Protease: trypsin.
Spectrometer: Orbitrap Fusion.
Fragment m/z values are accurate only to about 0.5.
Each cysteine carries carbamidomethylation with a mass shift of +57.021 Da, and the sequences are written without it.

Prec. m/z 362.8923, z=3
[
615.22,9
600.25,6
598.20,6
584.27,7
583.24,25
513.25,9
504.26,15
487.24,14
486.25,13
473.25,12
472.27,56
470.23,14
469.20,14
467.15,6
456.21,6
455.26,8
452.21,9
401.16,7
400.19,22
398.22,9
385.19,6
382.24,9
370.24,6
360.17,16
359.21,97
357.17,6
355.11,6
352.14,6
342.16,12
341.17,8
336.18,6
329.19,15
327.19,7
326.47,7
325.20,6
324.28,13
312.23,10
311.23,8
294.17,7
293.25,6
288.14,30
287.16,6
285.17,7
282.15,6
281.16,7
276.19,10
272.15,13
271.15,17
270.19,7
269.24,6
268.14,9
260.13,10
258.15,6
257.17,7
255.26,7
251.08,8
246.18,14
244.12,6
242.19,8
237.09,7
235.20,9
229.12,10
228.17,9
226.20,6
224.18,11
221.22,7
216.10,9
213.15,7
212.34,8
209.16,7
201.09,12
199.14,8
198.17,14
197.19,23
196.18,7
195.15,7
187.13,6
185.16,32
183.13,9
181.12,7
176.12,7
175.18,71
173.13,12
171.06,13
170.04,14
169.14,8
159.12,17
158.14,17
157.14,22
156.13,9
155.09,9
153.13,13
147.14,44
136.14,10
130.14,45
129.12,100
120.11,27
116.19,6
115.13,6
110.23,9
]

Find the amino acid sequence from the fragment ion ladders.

The neutral mass calculated from the precursor m/z 362.8923 and charge 3+ is 1085.655 Da.

y-ion ladder, read starting at the C-terminus, from H2O plus a proton (19.018):
y1 175.18: +156.16 = R
y2 288.14: +112.96 = L/I
y3 359.21: +71.07 = A
y4 472.27: +113.06 = L/I
y5 600.25: +127.98 = K/Q
Last y ion to MH+: 486.41 = residues left unassigned

b-ion series, N-terminus onward, starting at 1.007 (a proton):
b2 216.10: +215.09 = a gap (could be K/Q + S, or N + T, in either order)
b3 329.19: +113.09 = L/I
b5 487.24: +158.05 = a gap (could be A + S, or G + T, in either order)
b6 615.22: +127.98 = K/Q

Result: <gap 215.09>L<gap 158.05>(K/Q)LALR, incomplete where a mass is shown. L stands for leucine or isoleucine, which have the same mass.

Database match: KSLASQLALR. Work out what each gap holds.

Gap 215.09 -> KS (215.127)
Gap 158.05 -> AS (158.069)
Peptide mass: 1085.656 Da (calculated).

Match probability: 99%
Labelled peaks: 175.18 is y1, 216.10 is b2, 244.12 is b5++, 270.19 is y2-H2O, 271.15 is y2-NH3, 288.14 is y2, 329.19 is b3, 341.17 is y3-H2O, 342.16 is y3-NH3, 359.21 is y3, 360.17 is y3 isotope, 382.24 is b4-H2O, 400.19 is b4 or b8++, 455.26 is y4-NH3, 472.27 is y4, 473.25 is y4 isotope, 487.24 is b5, 600.25 is y5, 615.22 is b6